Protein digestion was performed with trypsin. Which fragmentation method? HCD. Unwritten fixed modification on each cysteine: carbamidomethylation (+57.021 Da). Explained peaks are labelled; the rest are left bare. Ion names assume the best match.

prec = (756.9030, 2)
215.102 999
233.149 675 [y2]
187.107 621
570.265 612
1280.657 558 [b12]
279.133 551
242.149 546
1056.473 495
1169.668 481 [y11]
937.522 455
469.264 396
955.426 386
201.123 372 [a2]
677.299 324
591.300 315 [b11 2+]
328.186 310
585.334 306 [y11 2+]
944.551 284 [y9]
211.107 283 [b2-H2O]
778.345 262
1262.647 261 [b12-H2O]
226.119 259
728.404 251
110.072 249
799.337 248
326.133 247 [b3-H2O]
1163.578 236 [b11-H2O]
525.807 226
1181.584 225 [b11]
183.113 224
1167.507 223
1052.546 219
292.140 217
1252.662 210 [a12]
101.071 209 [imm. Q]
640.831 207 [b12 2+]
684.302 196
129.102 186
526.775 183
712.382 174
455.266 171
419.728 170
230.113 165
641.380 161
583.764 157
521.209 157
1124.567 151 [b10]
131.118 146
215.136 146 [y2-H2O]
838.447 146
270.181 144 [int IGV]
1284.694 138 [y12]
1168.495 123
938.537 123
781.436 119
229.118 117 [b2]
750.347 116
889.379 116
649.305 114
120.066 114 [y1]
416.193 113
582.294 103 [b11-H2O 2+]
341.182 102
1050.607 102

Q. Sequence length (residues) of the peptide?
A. It contains 14 residues.

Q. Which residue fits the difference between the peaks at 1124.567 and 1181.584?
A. Measured gap 57.017 versus residue mass 57.021: a match to glycine (G).

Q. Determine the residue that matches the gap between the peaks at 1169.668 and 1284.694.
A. They sit 115.026 apart, and that matches aspartate (D) (residue mass 115.027).

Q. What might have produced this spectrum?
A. EVDPQGQRTIGVIT
How sure: almost certain, 99%